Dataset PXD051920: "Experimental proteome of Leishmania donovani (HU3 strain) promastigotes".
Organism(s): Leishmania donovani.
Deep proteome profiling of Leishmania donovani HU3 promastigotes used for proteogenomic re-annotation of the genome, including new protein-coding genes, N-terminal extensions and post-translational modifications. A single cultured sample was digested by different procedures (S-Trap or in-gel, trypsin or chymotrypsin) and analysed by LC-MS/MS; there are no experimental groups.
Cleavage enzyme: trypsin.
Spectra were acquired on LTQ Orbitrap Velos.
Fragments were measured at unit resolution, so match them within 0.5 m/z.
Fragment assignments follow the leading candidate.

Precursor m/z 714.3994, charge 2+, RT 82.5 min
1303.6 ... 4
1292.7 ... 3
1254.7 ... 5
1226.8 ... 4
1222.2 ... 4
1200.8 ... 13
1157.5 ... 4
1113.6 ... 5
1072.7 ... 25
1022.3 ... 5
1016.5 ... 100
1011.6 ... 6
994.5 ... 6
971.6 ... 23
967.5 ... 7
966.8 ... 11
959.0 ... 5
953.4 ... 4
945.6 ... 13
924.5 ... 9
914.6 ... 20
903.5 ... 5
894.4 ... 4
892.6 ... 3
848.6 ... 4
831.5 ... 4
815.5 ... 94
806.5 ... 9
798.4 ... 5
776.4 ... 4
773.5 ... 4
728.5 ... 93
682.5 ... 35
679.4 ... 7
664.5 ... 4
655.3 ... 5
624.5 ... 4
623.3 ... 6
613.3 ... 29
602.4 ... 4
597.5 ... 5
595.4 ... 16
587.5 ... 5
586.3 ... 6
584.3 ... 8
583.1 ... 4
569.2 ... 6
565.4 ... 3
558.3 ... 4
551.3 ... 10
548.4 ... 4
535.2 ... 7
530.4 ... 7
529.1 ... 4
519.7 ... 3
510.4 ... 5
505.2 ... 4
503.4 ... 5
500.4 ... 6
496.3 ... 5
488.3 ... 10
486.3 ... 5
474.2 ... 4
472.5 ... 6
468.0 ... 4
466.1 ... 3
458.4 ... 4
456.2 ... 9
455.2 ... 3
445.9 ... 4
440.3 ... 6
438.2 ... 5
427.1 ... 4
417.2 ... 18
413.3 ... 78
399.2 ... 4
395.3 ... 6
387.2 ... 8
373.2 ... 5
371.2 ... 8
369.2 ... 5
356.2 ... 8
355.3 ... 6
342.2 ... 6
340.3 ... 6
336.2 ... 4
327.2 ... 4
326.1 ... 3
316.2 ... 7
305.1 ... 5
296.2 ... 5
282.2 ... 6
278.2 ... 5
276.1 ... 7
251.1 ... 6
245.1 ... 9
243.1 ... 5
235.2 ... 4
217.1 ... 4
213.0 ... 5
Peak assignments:
417.2 y3
530.4 y4
728.5 y6
815.5 y7
914.6 y8
971.6 y9
1072.7 y10
356.2 b3
613.3 b6
1011.6 b10
798.4 y7-17
496.3 b5-18
595.4 b6-18
682.5 b7-18
Peptide call: LIETGVSPTIQNR
Conf.: 99%
Modifications: none
Formula: C61H106N18O21
Explained intensity: 38%
Cleavages seen: 7 of 12
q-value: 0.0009